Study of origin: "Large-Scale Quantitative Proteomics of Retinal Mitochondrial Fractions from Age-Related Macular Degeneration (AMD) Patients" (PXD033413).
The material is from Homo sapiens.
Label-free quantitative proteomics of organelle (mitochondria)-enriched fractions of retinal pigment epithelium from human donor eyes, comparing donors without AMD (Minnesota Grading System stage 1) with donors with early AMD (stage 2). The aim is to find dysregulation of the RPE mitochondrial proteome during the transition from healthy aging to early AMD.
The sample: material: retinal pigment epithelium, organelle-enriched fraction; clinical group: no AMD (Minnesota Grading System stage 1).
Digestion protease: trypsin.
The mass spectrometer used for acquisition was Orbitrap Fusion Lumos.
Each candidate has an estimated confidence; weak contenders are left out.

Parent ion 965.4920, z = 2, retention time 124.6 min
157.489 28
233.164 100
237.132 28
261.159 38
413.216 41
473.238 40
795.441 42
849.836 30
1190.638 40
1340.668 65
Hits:
1. LFETVEELSSPLTAHVTG (60%)
Neutral mass: 1928.969 Da
Peak identities: 413.22 y4 | 795.44 y8 | 1340.67 y13 | 261.16 b2 +LF | 473.24 b4-H2O | 233.16 a2